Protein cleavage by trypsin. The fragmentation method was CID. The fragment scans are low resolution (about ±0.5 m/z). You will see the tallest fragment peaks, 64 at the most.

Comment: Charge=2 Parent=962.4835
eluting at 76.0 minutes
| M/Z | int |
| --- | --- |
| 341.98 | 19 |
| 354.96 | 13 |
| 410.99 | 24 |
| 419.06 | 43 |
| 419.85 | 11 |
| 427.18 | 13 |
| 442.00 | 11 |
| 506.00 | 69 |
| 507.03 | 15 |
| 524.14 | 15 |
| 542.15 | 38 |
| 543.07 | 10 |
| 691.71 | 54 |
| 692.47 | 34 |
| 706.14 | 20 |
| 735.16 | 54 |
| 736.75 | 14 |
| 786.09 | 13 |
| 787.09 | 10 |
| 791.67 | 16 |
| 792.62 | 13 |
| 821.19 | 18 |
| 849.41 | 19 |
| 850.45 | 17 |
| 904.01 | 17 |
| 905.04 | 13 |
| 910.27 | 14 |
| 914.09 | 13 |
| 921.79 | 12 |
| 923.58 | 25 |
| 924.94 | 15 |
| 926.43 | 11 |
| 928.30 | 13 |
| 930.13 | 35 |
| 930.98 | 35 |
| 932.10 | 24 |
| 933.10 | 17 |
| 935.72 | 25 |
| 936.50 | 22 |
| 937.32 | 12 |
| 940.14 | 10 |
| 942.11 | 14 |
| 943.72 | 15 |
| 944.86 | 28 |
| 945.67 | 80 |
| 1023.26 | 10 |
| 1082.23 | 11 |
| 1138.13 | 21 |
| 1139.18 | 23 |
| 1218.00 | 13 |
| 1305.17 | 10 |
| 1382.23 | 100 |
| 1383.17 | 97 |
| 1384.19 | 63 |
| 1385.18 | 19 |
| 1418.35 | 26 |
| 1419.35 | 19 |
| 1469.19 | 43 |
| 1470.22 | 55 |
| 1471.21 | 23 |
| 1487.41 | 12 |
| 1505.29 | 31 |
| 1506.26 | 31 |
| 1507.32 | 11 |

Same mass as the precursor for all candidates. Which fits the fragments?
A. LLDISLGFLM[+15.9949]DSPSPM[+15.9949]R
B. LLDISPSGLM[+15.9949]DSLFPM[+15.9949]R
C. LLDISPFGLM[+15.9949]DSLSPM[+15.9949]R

LLDISPFGLM[+15.9949]DSLSPM[+15.9949]R, candidate C.

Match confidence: 0.99
Explained peaks: b3 341.98, y3 419.06, y4 506.00, y4 M+1 507.03, b5-H2O 524.14, b5 542.15, b5 M+1 543.07, y12 2+ 691.71, y6 706.14, y13 2+ 735.16, b7 786.09, y14 2+ 791.67, y7 821.19, y15 2+ 849.41, y10 1138.13, b12 1305.17, y12 1382.23, y12 M+1 1383.17, b13 1418.35, b13 M+1 1419.35, y13 1469.19, b14-H2O 1487.41, b14 1505.29, b14 M+1 1506.26